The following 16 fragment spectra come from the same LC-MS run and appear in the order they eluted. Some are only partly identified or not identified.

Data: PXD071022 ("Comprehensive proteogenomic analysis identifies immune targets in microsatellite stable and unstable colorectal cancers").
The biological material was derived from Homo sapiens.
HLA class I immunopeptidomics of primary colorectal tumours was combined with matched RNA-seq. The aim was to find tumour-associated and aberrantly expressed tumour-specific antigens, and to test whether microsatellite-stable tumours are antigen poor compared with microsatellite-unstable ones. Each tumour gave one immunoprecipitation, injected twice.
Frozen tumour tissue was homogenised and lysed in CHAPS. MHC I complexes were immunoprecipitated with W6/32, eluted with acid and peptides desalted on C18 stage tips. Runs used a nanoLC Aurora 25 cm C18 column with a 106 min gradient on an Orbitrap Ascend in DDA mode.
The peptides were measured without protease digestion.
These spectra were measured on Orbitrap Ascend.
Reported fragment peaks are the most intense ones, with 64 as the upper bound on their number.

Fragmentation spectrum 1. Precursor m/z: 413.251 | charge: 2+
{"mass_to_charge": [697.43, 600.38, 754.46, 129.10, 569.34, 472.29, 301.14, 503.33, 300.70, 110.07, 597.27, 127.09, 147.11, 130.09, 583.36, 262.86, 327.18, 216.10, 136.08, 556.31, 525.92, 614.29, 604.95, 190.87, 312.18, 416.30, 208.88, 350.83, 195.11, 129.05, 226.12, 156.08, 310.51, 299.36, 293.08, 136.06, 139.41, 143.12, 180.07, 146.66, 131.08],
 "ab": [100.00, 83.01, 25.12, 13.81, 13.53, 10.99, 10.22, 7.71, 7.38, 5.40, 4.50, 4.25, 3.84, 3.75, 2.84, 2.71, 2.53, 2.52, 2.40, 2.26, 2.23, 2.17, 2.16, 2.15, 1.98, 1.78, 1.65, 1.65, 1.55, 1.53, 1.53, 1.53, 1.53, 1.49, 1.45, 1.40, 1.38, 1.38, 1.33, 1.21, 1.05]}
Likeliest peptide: AGPPSLRK (probable, 95%)
Chemical formula: C36H64N12O10
Monoisotopic mass: 824.4868 Da
Source protein: Zinc finger MYM-type protein 4 (ZMYM4, Q5VZL5)
Peak assignments: 129.10 [y1-H2O]; 130.09 [y1-NH3]; 147.11 [y1]; 195.11 [PP internal]; 226.12 [b3]; 300.70 [y5++]; 416.30 [y3]; 503.33 [y4]; 583.36 [y5-NH3]; 600.38 [y5]; 697.43 [y6]; 754.46 [y7]

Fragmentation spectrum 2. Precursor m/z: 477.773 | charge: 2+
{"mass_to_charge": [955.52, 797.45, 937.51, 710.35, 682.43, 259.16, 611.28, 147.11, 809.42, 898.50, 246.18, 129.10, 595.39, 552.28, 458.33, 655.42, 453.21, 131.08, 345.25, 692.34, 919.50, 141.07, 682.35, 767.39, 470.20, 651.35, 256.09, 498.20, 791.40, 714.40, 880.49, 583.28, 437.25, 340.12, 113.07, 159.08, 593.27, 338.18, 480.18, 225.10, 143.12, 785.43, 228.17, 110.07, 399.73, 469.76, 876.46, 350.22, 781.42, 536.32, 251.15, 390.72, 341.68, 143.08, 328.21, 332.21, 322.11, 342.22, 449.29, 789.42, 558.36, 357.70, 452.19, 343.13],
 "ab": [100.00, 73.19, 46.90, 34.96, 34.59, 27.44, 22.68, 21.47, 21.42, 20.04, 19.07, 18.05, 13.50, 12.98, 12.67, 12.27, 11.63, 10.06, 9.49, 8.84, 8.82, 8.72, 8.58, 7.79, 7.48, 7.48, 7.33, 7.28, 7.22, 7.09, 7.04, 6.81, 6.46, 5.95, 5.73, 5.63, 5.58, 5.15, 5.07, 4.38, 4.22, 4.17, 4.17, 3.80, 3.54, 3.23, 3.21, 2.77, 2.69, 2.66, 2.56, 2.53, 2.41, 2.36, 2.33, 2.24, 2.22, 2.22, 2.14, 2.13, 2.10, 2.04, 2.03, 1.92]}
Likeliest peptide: none found
Seems to contain ions of: GTDSHLVVK/2 at m/z 478.26, with 147.11 [y1]; 159.08 [b2]; 246.18 [y2]; 345.25 [y3]; 458.33 [y4]; 498.20 [b5]; 595.39 [y5]; 611.28 [b6]; 682.43 [y6]; 710.35 [b7]; 797.45 [y7]; 809.42 [b8]; 898.50 [y8]

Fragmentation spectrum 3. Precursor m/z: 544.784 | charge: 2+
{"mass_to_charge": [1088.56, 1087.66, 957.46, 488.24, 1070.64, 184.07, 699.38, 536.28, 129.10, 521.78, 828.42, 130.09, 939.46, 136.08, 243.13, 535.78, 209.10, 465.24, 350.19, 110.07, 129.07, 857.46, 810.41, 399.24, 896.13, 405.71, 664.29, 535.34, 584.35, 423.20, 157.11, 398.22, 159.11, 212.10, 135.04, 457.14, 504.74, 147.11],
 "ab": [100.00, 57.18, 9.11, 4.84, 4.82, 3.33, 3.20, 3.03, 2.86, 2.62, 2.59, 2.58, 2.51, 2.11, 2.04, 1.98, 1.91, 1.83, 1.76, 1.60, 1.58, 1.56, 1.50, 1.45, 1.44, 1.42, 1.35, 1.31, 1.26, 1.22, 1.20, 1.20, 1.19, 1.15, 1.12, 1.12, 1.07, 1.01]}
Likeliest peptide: RIEGKDEEI (probable, 90%)
Chemical formula: C45H77N13O18
Monoisotopic mass: 1087.5510 Da
Source protein: Leucine zipper protein 1 (LUZP1, Q86V48)
Peak assignments: 243.13 [y2-H2O]; 350.19 [b6++]; 399.24 [b3]; 405.71 [b7-H2O++]; 535.78 [precursor-H2O++]; 536.28 [precursor-NH3++]; 584.35 [b5]; 699.38 [b6]; 810.41 [b7-H2O]; 828.42 [b7]; 939.46 [b8-H2O]; 957.46 [b8]; 1088.56 [precursor]

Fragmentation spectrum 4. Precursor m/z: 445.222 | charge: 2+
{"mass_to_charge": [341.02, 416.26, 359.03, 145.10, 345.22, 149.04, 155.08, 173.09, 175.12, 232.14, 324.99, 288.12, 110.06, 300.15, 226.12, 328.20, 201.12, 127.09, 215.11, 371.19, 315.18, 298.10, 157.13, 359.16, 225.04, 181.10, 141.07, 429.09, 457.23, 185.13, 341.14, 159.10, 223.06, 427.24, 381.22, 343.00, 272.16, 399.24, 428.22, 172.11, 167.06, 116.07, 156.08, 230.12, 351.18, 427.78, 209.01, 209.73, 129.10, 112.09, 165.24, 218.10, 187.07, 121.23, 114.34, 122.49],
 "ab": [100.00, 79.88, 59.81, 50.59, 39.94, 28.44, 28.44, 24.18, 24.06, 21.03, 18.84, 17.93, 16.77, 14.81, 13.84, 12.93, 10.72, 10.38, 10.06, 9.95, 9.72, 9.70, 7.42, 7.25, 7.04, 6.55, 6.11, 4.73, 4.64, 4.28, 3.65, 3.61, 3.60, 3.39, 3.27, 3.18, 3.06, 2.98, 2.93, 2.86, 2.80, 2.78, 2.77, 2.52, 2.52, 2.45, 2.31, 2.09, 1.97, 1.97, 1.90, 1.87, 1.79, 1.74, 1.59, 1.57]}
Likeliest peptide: no confident match

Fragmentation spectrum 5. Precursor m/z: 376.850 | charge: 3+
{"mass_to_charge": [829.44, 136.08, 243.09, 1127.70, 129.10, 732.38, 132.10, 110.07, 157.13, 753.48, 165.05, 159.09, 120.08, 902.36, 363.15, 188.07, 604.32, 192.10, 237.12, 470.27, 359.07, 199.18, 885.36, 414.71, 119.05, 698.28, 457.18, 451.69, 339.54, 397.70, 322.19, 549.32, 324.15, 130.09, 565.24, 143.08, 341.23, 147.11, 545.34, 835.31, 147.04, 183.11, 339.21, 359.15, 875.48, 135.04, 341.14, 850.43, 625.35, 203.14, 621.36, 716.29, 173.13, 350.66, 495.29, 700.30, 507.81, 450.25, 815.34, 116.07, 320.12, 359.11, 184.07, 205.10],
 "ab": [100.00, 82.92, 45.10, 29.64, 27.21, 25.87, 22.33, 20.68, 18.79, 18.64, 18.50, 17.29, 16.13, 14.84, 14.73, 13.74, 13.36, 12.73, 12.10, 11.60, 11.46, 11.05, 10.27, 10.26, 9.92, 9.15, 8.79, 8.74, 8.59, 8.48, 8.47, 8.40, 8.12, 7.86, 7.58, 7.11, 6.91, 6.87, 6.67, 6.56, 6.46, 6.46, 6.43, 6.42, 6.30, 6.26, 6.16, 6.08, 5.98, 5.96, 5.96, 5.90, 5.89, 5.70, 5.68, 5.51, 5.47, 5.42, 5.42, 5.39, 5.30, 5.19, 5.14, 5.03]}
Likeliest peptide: ILSDDKHDW (probable, 90%)
Chemical formula: C50H73N13O17
Monoisotopic mass: 1127.5247 Da
Peak assignments: 110.07 [imm. H]; 159.09 [imm. W]; 199.18 [a2]; 205.10 [y1]; 320.12 [y2]; 350.66 [y5++]; 451.69 [y7++]; 457.18 [y3]; 700.30 [y5]; 902.36 [y7]

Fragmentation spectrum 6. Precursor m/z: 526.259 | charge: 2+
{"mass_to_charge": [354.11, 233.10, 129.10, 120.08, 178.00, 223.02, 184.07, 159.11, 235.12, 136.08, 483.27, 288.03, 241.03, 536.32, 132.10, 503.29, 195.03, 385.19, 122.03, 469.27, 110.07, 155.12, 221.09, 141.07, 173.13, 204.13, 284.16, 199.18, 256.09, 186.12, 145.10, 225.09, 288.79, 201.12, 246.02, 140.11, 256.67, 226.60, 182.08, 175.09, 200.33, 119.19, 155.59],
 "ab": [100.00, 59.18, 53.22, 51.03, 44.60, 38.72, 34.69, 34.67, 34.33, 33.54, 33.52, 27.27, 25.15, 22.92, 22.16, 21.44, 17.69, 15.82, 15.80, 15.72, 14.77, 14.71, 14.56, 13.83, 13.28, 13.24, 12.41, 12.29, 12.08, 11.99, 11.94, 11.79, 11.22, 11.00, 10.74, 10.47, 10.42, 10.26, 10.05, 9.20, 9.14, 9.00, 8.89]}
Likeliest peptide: unidentified

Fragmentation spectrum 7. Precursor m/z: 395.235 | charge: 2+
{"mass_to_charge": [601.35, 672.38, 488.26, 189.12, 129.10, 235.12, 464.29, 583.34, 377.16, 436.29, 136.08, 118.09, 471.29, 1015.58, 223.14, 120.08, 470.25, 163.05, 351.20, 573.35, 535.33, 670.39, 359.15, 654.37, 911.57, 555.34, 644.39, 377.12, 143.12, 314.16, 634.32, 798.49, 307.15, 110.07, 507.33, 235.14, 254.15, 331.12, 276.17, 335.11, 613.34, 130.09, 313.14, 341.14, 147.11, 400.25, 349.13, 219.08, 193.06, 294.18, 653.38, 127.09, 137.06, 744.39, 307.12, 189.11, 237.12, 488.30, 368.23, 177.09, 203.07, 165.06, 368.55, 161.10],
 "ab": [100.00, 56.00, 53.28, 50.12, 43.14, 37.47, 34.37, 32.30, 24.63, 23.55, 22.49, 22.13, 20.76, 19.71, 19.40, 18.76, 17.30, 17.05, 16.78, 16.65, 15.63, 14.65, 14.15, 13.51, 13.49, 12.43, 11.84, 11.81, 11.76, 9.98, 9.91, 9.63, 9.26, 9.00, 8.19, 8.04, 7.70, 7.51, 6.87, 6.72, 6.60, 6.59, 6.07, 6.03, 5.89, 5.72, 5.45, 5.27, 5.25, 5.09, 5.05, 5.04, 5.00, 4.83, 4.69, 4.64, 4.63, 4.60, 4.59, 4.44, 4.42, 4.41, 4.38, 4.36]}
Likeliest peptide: HPPVGIAV (favoured, 75%)
Peak assignments: 110.07 [imm. H]; 118.09 [y1]; 189.12 [y2]; 235.12 [b2]; 254.15 [PVG internal]; 294.18 [PPV internal]; 314.16 [b3-H2O]; 351.20 [PPVG internal]; 464.29 [PPVGI internal]; 470.25 [b5-H2O]; 488.26 [b5]; 535.33 [PPVGIA internal]; 573.35 [a6]; 583.34 [b6-H2O]; 601.35 [b6]; 644.39 [a7]; 654.37 [b7-H2O]; 672.38 [b7]

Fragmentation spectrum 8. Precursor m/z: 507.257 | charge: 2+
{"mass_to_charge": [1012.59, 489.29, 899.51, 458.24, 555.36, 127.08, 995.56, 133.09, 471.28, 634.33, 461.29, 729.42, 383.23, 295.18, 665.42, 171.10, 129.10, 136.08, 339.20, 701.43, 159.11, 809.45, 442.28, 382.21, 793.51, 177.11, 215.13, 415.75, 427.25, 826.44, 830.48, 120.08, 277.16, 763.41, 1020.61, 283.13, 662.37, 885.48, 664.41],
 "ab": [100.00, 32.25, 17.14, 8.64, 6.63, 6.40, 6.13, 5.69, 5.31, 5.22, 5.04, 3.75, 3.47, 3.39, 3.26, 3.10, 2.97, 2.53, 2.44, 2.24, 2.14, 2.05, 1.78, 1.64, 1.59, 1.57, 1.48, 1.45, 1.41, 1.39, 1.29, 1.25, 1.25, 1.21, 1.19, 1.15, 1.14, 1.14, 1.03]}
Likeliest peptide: no reliable match

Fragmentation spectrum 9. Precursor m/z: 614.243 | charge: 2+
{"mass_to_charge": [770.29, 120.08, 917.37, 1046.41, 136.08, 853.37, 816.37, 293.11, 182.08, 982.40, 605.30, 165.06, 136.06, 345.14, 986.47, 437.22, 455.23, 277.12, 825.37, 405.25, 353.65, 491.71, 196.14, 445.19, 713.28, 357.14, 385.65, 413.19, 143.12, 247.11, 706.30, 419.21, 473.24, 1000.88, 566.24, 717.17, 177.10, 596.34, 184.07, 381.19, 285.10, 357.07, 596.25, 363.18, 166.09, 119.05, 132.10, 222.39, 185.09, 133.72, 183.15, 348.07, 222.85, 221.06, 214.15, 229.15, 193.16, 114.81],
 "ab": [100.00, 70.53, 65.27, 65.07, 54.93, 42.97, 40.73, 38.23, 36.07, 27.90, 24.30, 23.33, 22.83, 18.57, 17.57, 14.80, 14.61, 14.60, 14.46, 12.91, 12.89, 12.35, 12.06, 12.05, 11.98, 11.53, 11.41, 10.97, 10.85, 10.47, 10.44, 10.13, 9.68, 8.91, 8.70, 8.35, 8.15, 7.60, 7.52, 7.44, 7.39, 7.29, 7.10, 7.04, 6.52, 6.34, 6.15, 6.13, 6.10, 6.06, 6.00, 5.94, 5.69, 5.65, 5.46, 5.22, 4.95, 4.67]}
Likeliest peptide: not identified

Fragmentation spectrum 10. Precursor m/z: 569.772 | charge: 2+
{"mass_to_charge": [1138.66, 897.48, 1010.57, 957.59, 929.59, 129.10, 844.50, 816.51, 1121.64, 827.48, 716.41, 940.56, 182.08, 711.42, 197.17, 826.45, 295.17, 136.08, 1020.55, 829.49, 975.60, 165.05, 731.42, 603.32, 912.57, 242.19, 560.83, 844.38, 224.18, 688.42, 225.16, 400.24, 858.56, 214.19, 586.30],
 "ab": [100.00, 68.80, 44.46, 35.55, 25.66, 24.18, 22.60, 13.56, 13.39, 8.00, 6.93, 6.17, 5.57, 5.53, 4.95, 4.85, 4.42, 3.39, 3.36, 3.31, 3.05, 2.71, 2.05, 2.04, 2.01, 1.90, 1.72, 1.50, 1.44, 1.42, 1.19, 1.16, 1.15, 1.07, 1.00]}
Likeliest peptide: KIADREDEY (outside chance, 35%) / KQDHGFMLY (outside chance, 5%)
The evidence is split between these peptides.
Peak assignments under the best match: 136.08 [imm. Y]; 182.08 [y1]; 214.19 [a2]; 224.18 [b2-H2O]; 225.16 [b2-NH3]; 242.19 [b2]

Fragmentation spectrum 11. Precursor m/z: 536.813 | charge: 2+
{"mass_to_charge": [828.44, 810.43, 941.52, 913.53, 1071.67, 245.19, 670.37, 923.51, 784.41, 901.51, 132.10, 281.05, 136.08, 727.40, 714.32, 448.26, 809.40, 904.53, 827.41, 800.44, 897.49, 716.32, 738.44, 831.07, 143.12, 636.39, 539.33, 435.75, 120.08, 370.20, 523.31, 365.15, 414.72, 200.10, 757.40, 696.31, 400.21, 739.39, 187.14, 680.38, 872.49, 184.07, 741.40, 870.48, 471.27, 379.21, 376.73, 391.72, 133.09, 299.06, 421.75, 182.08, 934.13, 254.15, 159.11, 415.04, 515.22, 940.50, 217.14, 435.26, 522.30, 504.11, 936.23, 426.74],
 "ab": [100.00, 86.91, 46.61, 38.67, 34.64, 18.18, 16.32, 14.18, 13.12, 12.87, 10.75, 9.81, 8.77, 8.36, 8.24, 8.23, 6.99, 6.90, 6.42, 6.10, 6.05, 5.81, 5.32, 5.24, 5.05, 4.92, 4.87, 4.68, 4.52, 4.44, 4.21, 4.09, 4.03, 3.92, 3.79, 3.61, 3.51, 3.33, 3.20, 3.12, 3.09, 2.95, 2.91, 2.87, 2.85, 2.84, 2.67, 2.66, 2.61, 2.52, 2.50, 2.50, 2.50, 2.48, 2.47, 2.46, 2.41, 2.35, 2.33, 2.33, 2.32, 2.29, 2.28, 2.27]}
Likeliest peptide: GVPGKKCGTII (uncertain, 40%) / GVPGKKCGTIL (uncertain, 40%)
The I/L forms fit the peaks equally well.
Peak assignments under the best match: 132.10 [y1]; 245.19 [y2]; 254.15 [b3]; 414.72 [b9++]; 471.27 [b10++]; 670.37 [b7]; 727.40 [b8]; 800.44 [a9]; 810.43 [b9-H2O]; 828.44 [b9]; 913.53 [a10]; 923.51 [b10-H2O]; 941.52 [b10]

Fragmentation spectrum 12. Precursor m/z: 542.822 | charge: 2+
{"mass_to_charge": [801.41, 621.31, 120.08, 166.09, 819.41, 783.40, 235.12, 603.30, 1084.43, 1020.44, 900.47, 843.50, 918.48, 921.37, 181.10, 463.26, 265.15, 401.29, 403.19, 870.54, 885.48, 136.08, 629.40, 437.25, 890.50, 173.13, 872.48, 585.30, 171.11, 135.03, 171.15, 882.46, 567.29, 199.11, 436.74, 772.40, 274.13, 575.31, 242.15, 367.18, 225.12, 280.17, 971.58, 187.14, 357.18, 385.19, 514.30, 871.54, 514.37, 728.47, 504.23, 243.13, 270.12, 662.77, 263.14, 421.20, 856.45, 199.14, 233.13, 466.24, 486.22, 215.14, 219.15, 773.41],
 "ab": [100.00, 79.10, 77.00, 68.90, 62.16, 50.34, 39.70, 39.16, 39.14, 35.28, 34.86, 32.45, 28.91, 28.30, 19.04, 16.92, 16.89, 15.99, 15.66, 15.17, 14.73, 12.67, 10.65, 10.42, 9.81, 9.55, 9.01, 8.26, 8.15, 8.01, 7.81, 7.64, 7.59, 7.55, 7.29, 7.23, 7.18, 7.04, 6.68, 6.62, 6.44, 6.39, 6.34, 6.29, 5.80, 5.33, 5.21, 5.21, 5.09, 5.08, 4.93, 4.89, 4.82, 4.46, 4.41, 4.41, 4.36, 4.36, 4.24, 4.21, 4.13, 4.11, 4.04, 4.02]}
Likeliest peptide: QLDVDLILR (favoured, 75%) / LQDVIDLRL (outside chance, 15%)
The evidence is split between these peptides.
Peak assignments under the best match: 225.12 [b2-NH3]; 242.15 [b2]; 357.18 [b3]; 401.29 [y3]; 514.37 [y4]; 629.40 [y5]; 728.47 [y6]; 843.50 [y7]
Likely also present: HPWTVPTVF/2 at m/z 542.29, with 166.09 [y1]; 235.12 [b2]; 265.15 [y2]; 421.20 [b3]; 463.26 [y4]; 621.31 [b5]; 819.41 [b7]; 918.48 [b8]

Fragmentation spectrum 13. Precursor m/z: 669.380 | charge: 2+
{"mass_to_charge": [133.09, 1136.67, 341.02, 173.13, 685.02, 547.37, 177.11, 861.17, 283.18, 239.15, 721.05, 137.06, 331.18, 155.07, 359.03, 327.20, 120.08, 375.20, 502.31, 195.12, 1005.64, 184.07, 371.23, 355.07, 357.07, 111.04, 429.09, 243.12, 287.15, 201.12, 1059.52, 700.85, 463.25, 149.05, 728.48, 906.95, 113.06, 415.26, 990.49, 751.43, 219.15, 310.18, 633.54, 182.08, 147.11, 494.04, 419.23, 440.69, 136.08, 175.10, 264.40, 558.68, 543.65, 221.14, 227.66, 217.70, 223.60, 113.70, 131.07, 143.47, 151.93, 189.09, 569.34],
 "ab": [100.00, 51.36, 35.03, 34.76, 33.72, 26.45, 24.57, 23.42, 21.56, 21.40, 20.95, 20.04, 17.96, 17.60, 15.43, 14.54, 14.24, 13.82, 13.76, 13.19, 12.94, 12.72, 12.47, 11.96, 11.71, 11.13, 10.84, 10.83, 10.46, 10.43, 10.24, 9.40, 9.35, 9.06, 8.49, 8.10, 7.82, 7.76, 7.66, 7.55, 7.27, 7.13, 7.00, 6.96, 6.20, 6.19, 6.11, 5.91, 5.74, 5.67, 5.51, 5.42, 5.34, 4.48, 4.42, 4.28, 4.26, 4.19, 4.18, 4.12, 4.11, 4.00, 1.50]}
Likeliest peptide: no reliable match

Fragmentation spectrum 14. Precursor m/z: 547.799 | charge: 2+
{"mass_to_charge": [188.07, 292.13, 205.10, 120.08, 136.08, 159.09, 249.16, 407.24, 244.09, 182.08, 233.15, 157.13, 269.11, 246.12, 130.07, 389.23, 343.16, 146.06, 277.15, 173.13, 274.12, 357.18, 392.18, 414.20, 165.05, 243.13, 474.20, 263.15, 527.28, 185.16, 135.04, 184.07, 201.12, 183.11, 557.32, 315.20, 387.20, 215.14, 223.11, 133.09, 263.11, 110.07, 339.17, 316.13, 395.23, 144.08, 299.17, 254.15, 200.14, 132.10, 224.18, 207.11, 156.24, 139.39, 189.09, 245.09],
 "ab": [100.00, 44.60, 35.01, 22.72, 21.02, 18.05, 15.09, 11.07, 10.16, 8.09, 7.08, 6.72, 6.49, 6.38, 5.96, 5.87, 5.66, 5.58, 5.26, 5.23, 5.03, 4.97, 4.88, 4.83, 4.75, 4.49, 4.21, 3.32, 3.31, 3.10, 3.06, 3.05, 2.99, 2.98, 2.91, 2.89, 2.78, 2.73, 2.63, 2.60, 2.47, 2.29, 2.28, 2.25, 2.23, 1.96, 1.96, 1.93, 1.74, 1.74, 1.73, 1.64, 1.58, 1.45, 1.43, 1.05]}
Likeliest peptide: no peptide assigned

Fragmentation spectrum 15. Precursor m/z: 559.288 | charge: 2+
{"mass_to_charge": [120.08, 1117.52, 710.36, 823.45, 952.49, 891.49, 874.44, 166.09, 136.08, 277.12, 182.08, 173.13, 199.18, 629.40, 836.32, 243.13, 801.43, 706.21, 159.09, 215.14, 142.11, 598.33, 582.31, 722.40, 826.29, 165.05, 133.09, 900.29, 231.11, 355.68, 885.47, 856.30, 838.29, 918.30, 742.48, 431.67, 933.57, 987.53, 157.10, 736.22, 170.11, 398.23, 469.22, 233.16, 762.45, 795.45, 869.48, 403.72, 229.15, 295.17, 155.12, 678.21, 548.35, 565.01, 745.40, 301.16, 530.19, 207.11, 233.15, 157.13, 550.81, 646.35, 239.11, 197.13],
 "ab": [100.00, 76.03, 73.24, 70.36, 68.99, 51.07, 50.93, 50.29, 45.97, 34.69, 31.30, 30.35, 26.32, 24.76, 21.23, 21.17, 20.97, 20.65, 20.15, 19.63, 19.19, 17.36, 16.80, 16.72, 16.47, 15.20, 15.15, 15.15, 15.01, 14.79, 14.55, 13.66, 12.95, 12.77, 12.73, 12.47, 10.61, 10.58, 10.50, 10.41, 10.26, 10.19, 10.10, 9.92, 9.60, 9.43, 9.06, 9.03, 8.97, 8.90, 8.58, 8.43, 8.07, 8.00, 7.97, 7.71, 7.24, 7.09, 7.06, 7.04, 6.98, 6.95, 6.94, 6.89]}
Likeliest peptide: SPFHLQLEF (probable, 85%)
Chemical formula: C54H76N12O14
Monoisotopic mass: 1116.5604 Da
Source protein: C2 domain-containing protein 2 (C2CD2, Q9Y426)
Peak assignments: 120.08 [imm. F]; 157.10 [a2]; 166.09 [y1]; 277.12 [y2-H2O]; 355.68 [b6++]; 403.72 [b7-NH3++]; 469.22 [b4]; 582.31 [b5]; 710.36 [b6]; 795.45 [a7]; 823.45 [b7]; 952.49 [b8]

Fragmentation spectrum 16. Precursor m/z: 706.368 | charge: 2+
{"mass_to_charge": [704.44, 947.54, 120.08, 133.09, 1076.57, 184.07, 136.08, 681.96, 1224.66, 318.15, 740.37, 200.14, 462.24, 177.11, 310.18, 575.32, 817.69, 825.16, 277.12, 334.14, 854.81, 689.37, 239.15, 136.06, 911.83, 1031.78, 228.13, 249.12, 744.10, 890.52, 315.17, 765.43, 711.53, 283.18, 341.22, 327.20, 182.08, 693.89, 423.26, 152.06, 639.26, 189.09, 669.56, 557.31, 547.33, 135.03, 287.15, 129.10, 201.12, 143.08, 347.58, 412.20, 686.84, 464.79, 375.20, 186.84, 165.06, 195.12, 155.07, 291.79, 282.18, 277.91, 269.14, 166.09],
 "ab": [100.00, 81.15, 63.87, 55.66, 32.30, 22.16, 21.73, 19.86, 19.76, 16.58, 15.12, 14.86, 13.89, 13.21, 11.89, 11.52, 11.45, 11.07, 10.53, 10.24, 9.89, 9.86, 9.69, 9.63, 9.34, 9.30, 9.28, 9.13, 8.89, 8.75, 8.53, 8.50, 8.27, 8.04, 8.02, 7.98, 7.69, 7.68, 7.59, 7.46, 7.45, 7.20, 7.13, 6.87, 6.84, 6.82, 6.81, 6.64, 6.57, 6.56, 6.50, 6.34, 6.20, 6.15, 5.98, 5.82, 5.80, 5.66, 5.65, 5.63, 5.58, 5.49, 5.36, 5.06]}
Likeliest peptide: STFEGWPALLYK (secure, 99%)
Chemical formula: C69H98N14O18
Monoisotopic mass: 1410.7184 Da
Peak assignments: 120.08 [imm. F]; 129.10 [y1-H2O]; 136.08 [imm. Y]; 189.09 [b2]; 282.18 [PAL internal]; 310.18 [y2]; 318.15 [b3-H2O]; 334.14 [FEG internal]; 423.26 [y3]; 704.44 [y6]; 890.52 [y7]; 947.54 [y8]; 1076.57 [y9]